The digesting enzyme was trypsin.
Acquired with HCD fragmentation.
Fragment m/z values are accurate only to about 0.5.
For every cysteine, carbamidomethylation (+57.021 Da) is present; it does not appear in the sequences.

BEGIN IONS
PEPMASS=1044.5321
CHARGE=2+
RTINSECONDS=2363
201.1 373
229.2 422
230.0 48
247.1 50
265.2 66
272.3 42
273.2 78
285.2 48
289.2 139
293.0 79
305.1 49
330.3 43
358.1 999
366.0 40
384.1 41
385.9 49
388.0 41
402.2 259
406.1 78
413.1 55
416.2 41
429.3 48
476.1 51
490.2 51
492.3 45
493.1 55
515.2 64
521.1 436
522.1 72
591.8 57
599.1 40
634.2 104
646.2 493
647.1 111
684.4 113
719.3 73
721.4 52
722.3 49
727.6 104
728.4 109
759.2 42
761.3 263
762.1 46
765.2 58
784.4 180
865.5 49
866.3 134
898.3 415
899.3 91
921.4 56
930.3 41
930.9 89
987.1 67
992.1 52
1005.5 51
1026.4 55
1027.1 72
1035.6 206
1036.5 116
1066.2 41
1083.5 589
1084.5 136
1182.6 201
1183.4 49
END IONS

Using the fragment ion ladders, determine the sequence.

The neutral mass calculated from the precursor m/z 1044.5321 and charge 2+ is 2087.050 Da.

The y ladder begins at 19.018 (water plus a proton) and is read from the C-terminus:
y2 289.2: +270.2 = a gap that fits N + R (order open)
y3 402.2: +113.0 = L/I
y4 515.2: +113.0 = L/I
y5 646.2: +131.0 = M
y6 761.3: +115.1 = D
y7 898.3: +137.0 = H
y8 1026.4: +128.1 = K/Q
y9 1083.5: +57.1 = G
y10 1182.6: +99.1 = V
Last y ion to whole peptide (MH+): 905.5 = an unresolved gap

b series, read from the N-terminus, starting from a proton (1.007):
b2 229.2: +228.2 = a gap that fits D + L/I, or E + V, or M + P, or N + N (order open)
b3 358.1: +128.9 = E
b4 521.1: +163.0 = Y
b5 634.2: +113.1 = L/I
b6 721.4: +87.2 = S
b? 1005.5: +284.1 = a gap that fits F + H, or H + M(+15.99), or K/Q + R (order open)

b 721.4 plus y 1182.6 differs from the neutral mass plus two protons by 185.1 = a gap that fits A + N, or G + K/Q (order open)

Combined: (228.2 Da)EYLS(185.1 Da)VG(K/Q)HDMLL(270.2 Da). These steps give only the mass of each gap. Each L may be isoleucine.

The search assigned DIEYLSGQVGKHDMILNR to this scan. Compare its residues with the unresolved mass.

- DI: calculated 228.111, observed 228.2
- GQ: calculated 185.080, observed 185.1
- NR: calculated 270.144, observed 270.2
Total: 2087.047 Da calculated, 2087.050 Da from the precursor.

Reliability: 99%
Peak annotations:
* 201.1 = a(2)
* 229.2 = b(2)
* 289.2 = y(2)
* 330.3 = a(3)
* 358.1 = b(3)
* 384.1 = y(3)-H2O
* 402.2 = y(3)
* 493.1 = a(4)
* 515.2 = y(4)
* 521.1 = b(4)
* 522.1 = b(4)+i
* 591.8 = y(10)^2
* 634.2 = b(5)
* 646.2 = y(5)
* 647.1 = y(5)+i
* 684.4 = y(12)^2
* 721.4 = b(6)
* 728.4 = y(13)^2
* 761.3 = y(6)
* 784.4 = y(14)^2
* 866.3 = y(15)^2
* 898.3 = y(7)
* 899.3 = y(7)+i
* 930.9 = y(16)^2
* 987.1 = y(17)^2
* 1005.5 = b(9)
* 1026.4 = y(8)
* 1035.6 = p-H2O^2
* 1083.5 = y(9)
* 1084.5 = y(9)+i
* 1182.6 = y(10)
* 1183.4 = y(10)+i